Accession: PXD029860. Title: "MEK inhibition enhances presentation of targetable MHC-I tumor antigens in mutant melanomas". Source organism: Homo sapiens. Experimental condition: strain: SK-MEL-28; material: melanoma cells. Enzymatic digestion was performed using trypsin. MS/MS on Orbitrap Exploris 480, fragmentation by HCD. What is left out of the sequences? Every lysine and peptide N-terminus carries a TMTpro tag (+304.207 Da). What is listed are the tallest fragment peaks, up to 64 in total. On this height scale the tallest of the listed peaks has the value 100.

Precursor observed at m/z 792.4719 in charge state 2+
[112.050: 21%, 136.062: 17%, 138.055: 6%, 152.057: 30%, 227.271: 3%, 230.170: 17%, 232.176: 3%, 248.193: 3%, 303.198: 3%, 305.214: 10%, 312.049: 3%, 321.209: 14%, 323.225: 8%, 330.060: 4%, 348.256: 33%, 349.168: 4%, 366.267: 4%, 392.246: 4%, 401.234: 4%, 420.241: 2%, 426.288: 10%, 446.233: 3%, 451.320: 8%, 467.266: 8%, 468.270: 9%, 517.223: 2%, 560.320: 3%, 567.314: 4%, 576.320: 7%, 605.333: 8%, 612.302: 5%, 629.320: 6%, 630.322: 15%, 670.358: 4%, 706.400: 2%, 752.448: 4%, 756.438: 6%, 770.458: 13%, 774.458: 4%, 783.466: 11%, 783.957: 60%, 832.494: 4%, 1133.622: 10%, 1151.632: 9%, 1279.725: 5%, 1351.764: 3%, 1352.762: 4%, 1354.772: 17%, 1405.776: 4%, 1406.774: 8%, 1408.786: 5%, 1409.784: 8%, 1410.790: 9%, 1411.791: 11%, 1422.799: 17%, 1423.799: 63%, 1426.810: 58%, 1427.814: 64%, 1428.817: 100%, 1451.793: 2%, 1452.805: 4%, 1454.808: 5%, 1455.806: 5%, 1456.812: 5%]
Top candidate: unknown
Neutral mass: 1582.929 Da